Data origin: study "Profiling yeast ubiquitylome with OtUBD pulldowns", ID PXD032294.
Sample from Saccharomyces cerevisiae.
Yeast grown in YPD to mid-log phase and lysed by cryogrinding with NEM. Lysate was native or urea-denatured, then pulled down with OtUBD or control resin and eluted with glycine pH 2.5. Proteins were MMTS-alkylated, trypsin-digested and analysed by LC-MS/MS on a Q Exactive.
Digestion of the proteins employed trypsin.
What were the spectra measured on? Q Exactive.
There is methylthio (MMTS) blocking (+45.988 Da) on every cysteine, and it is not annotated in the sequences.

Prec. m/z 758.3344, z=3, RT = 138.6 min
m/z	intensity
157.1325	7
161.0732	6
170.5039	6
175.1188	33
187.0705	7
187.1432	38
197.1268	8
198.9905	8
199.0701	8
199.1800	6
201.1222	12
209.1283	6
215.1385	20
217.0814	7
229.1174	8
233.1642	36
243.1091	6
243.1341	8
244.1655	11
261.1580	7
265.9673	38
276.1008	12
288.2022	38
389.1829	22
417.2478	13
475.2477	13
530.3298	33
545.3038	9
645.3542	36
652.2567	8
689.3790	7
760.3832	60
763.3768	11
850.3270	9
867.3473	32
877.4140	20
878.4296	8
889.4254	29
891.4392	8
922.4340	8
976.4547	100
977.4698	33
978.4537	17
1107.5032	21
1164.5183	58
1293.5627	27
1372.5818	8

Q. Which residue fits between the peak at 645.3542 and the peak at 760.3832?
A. The match is aspartate (D): gap 115.0290, residue mass 115.0269.

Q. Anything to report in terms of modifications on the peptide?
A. The answer is no.

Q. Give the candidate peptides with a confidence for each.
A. FIQNCSQIEGMSEDDIELR 99%

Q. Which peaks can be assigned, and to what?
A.
976.4547 y8
760.3832 y6
1164.5183 y10
288.2022 y2
233.1642 a2
645.3542 y5
530.3298 y4
175.1188 y1
867.3473 b7
889.4254 y7
1293.5627 y11
1107.5032 y9
215.1385 IE-CO internal
417.2478 y3
276.1008 GMS internal
201.1222 DI-CO internal
850.3270 b7-NH3
229.1174 DI internal
243.1341 IE internal
199.0701 SE-H2O internal
652.2567 b5
261.1580 b2
217.0814 SE internal
187.0705 EG internal
243.1091 QN internal
209.1283 y3++